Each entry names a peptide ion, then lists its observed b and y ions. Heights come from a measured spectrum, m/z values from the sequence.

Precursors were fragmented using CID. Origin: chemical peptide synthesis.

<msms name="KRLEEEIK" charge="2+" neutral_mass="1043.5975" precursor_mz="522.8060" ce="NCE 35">
<mzs>260.197 285.203 389.239 393.211 398.287 449.753 458.759 527.330 656.373 760.409 785.415 898.499 916.510</mzs>
<intensities>51 6 10 8 4 12 18 4 19 8 100 53 12</intensities>
<ann>"y(2)" "b(2)" "y(3)" "b(6)^2+" "b(3)" "b(7)^2+" "y(7)^2+" "b(4)" "b(5)" "y(6)" "b(6)" "b(7)" "y(7)"</ann>
</msms>

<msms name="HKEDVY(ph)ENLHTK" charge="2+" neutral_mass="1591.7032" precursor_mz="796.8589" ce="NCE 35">
<mzs>248.160 266.161 385.219 395.204 426.668 492.713 498.303 510.231 599.761 604.753 609.299 612.346 664.282 673.282 723.806 728.329 741.389 852.329 981.371 984.419 1083.487 1095.414 1198.514 1208.498 1327.557 1345.557 1446.605 1455.652</mzs>
<intensities>35 38 22 15 2 9 8 42 1 6 33 29 16 61 53 100 14 11 28 37 50 11 57 42 62 17 1 6</intensities>
<ann>"y(2)" "b(2)" "y(3)" "b(3)" "b(6)^2+" "y(7)^2+" "y(4)" "b(4)" "y(9)^2+" "b(9)^2+" "b(5)" "y(5)" "y(10)^2+" "b(10)^2+" "b(11)^2+" "y(11)^2+" "y(6)" "b(6)" "b(7)" "y(7)" "y(8)" "b(8)" "y(9)" "b(9)" "y(10)" "b(10)" "b(11)" "y(11)"</ann>
</msms>

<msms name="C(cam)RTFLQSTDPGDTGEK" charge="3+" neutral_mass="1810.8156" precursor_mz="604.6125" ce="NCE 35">
<mzs>217.616 303.640 333.177 339.673 352.167 403.703 409.680 434.225 447.219 460.204 497.742 503.720 549.251 555.256 565.255 567.749 624.291 678.339 689.806 703.326 740.330 768.841 806.398 818.353 826.400 833.362 893.430 919.400 994.477 1006.432 1109.504</mzs>
<intensities>1 3 1 3 24 11 4 4 8 3 11 8 4 100 3 4 1 7 2 62 2 3 10 20 1 2 2 7 2 8 7</intensities>
<ann>"y(4)^2+" "y(6)^2+" "y(3)" "b(5)^2+" "y(7)^2+" "b(6)^2+" "y(8)^2+" "y(4)" "b(7)^2+" "y(9)^2+" "b(8)^2+" "y(10)^2+" "y(5)" "b(9)^2+" "b(4)" "y(11)^2+" "y(12)^2+" "b(5)" "b(12)^2+" "y(7)" "b(13)^2+" "b(14)^2+" "b(6)" "y(8)" "y(15)^2+" "b(15)^2+" "b(7)" "y(9)" "b(8)" "y(10)" "b(9)"</ann>
</msms>

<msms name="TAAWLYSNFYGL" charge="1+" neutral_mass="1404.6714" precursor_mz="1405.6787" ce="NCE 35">
<mzs>543.293 613.298 700.330 706.356 793.388 863.393 907.431 976.477 1054.499 1162.557 1217.563 1233.594 1274.584</mzs>
<intensities>4 6 7 13 3 19 10 13 78 19 92 10 100</intensities>
<ann>"b(5)" "y(5)" "y(6)" "b(6)" "b(7)" "y(7)" "b(8)" "y(8)" "b(9)" "y(9)" "b(10)" "y(10)" "b(11)"</ann>
</msms>

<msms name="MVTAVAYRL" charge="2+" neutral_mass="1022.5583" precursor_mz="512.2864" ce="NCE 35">
<mzs>231.116 288.203 332.164 397.232 403.201 446.739 451.266 502.269 522.303 573.307 621.372 692.409 736.370 793.457 892.471</mzs>
<intensities>22 7 8 9 14 100 29 32 55 19 31 13 5 76 11</intensities>
<ann>"b(2)" "y(2)" "b(3)" "y(7)^2+" "b(4)" "b(8)^2+" "y(3)" "b(5)" "y(4)" "b(6)" "y(5)" "y(6)" "b(7)" "y(7)" "b(8)"</ann>
</msms>

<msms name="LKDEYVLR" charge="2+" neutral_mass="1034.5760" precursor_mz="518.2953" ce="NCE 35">
<mzs>175.119 242.186 243.632 288.203 357.213 387.271 461.753 486.256 550.335 649.319 679.377 748.388 794.404 861.472 922.499</mzs>
<intensities>2 12 1 3 6 5 28 4 12 2 14 2 100 3 1</intensities>
<ann>"y(1)" "b(2)" "b(4)^2+" "y(2)" "b(3)" "y(3)" "y(7)^2+" "b(4)" "y(4)" "b(5)" "y(5)" "b(6)" "y(6)" "b(7)" "y(7)"</ann>
</msms>

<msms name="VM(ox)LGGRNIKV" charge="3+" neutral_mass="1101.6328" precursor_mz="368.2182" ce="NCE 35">
<mzs>118.086 246.181 247.111 315.673 359.265 360.195 372.230 428.772 429.237 473.308 493.284 502.289 857.466</mzs>
<intensities>4 2 13 2 22 17 1 100 46 1 13 83 2</intensities>
<ann>"y(1)" "y(2)" "b(2)" "b(6)^2+" "y(3)" "b(3)" "y(7)^2+" "y(8)^2+" "b(8)^2+" "y(4)" "b(9)^2+" "y(9)^2+" "b(8)"</ann>
</msms>

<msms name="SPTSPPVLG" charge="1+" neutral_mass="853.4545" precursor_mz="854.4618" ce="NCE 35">
<mzs>385.245 470.225 482.297 569.329 666.346 670.377 779.430</mzs>
<intensities>3 1 100 10 23 2 59</intensities>
<ann>"y(4)" "b(5)" "y(5)" "y(6)" "b(7)" "y(7)" "b(8)"</ann>
</msms>

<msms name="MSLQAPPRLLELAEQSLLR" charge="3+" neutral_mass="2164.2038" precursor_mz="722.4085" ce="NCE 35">
<mzs>244.663 288.203 332.164 373.214 401.287 408.732 441.237 460.222 465.274 488.319 497.779 529.796 531.260 554.321 616.378 618.842 628.312 642.880 675.384 710.903 745.420 769.457 775.424 816.457 817.983 839.453 853.502 881.466 882.969 917.531 929.541 939.511 974.073 994.550 996.053 1017.589 1058.584 1107.634 1236.677 1349.761</mzs>
<intensities>2 7 2 1 7 3 2 5 1 14 5 5 14 9 16 17 6 7 27 55 24 5 23 21 100 28 63 7 9 29 13 23 9 5 15 12 6 2 3 1</intensities>
<ann>"y(4)^2+" "y(2)" "b(3)" "y(6)^2+" "y(3)" "y(7)^2+" "b(8)^2+" "b(4)" "y(8)^2+" "y(4)" "b(9)^2+" "y(9)^2+" "b(5)" "b(10)^2+" "y(5)" "b(11)^2+" "b(6)" "y(11)^2+" "b(12)^2+" "b(13)^2+" "y(6)" "y(13)^2+" "b(14)^2+" "y(7)" "y(14)^2+" "b(15)^2+" "y(15)^2+" "b(8)" "b(16)^2+" "y(16)^2+" "y(8)" "b(17)^2+" "y(17)^2+" "b(9)" "b(18)^2+" "y(18)^2+" "y(9)" "b(10)" "b(11)" "b(12)"</ann>
</msms>

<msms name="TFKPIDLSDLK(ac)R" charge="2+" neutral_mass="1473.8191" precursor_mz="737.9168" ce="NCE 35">
<mzs>249.123 377.218 458.309 549.811 573.336 587.355 613.859 660.367 702.382 773.452 815.466 888.479 902.498 1001.563 1017.525 1098.615 1226.710 1300.715</mzs>
<intensities>1 3 6 2 2 2 27 5 9 14 2 7 1 3 5 100 2 1</intensities>
<ann>"b(2)" "b(3)" "y(3)" "y(9)^2+" "y(4)" "b(5)" "y(10)^2+" "y(5)" "b(6)" "y(6)" "b(7)" "y(7)" "b(8)" "y(8)" "b(9)" "y(9)" "y(10)" "b(11)"</ann>
</msms>